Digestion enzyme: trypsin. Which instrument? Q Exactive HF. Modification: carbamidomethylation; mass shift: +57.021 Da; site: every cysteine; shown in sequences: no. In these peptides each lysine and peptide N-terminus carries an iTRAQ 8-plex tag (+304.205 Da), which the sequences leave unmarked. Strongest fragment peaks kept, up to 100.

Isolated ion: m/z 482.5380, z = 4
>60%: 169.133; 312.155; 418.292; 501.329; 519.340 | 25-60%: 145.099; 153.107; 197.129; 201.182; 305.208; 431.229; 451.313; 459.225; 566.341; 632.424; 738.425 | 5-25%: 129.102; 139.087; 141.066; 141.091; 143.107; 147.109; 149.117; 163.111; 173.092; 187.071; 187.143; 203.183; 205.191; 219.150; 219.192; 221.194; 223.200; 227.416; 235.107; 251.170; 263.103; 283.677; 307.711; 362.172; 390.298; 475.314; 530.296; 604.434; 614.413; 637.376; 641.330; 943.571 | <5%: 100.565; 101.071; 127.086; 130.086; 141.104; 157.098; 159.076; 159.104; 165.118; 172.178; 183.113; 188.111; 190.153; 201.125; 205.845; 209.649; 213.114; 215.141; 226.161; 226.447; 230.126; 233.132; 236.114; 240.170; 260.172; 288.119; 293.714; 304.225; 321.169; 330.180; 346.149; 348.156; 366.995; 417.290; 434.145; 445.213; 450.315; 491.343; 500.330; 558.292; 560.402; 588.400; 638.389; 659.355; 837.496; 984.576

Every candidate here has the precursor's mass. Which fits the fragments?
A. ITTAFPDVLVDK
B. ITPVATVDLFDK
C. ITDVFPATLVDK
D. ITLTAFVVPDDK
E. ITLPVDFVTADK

Choice E (ITLPVDFVTADK). In terms of matched b and y ions, the counts are 6 for A, 6 for B, 6 for C, 7 for D and 11 for E.

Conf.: 99%
Marked peaks: y1 (451.313), y1(2+) (226.161), y2 (566.341), y2(2+) (283.677), y3 (637.376), y4 (738.425), y5 (837.496), b1 (418.292), b2 (519.340), b3 (632.424), b6 (943.571), b2-18 (501.329), b3-18 (614.413), a1 (390.298), a2 (491.343), a3 (604.434), internal TAD (288.119), internal PVD (312.155), internal PVDFV (558.292), whole tag (305.208)